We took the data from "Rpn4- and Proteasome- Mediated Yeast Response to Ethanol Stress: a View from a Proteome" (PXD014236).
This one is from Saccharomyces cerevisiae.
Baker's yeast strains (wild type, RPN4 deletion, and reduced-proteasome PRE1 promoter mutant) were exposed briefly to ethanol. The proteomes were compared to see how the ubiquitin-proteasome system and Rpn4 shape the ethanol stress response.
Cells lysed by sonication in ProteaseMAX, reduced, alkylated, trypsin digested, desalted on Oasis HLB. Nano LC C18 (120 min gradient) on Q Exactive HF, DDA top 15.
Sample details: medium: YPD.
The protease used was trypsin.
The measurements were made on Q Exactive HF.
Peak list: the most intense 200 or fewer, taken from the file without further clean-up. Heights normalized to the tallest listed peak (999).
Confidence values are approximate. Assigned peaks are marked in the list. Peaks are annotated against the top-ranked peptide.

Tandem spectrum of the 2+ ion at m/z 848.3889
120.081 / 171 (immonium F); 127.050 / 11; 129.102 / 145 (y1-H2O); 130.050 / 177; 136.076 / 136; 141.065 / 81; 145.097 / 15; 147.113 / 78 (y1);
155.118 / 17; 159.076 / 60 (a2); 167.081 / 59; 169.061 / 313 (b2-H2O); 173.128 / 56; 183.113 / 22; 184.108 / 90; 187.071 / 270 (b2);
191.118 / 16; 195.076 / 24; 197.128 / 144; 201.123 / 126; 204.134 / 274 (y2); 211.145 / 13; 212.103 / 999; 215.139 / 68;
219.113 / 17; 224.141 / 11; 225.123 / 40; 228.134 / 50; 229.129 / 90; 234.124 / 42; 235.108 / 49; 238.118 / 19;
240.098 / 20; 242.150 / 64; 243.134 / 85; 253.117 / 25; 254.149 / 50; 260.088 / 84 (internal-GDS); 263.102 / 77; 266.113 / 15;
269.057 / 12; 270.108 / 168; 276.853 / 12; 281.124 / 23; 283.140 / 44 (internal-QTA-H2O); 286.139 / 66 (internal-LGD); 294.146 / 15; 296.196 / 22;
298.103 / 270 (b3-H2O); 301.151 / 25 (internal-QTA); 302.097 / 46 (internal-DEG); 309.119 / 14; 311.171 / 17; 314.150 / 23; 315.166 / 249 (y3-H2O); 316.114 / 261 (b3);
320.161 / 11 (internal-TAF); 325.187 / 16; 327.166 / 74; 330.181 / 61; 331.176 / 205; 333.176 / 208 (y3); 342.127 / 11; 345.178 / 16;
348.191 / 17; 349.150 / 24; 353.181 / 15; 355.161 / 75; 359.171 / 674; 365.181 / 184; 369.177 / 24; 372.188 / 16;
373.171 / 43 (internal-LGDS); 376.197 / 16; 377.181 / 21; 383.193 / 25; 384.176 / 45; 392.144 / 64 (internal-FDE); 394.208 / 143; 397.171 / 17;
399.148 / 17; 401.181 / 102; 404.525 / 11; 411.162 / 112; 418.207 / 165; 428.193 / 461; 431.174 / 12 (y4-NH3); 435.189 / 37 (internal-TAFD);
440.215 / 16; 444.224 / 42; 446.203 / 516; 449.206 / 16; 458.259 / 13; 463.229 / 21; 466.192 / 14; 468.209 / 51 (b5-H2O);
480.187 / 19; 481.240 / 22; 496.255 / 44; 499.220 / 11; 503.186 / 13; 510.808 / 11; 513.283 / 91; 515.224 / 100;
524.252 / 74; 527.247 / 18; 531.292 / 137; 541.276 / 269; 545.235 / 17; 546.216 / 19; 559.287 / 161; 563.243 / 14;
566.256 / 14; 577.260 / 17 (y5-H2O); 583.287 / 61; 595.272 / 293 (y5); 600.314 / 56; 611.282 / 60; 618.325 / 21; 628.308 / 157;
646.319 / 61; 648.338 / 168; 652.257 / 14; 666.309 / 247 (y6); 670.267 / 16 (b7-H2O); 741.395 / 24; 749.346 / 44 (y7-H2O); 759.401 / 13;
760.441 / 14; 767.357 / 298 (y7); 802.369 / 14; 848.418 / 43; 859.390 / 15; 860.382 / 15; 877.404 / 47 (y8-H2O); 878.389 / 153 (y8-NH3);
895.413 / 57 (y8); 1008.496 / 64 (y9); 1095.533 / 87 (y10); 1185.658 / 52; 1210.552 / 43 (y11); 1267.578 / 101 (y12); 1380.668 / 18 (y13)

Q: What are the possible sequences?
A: EGELGDSLQTAFDEGK
Est. probability: 0.99

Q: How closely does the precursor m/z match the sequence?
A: The error is -0.2 ppm relative to the theoretical m/z of 848.3890.